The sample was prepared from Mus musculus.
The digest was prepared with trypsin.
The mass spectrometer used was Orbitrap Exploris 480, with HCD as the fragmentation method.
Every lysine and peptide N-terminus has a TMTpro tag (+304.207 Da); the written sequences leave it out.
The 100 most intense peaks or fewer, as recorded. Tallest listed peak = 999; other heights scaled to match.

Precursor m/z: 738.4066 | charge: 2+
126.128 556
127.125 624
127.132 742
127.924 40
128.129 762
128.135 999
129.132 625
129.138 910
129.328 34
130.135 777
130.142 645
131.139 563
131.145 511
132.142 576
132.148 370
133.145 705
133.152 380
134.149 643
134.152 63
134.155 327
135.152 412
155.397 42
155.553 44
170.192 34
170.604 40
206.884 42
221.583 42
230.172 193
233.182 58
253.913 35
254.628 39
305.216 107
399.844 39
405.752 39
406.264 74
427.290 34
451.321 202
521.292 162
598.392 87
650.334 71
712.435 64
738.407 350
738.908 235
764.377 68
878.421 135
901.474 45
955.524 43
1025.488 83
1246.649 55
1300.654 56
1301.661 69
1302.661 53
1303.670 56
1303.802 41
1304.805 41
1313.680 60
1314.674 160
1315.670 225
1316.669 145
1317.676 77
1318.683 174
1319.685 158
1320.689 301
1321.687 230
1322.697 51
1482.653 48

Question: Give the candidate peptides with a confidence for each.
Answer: TDENNFK - 99%

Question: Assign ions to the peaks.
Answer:
ion	m/z
reporter	128.14
reporter	129.14
reporter	130.14
reporter	128.13
reporter	127.13
reporter	133.15
reporter	130.14
reporter	134.15
reporter	129.13
reporter	127.13
reporter	132.14
reporter	131.14
reporter	126.13
reporter	131.15
reporter	135.15
reporter	133.15
reporter	132.15
p 2+	738.41
reporter	134.16
p 2+ isotope	738.91
y1	451.32
b2	521.29
b5	878.42
whole tag	305.22
y2	598.39
b6	1025.49
b1	406.26
b3	650.33
b4	764.38
y3	712.44
reporter	134.15
y5	955.52

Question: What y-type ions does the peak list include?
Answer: y1, y2, y3 and y5.

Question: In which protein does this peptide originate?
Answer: cAMP and cAMP-inhibited cGMP 3',5'-cyclic phosphodiesterase 10A (Pde10a, Q8CA95), residues 400 to 406; number of other genes with the same peptide: 1.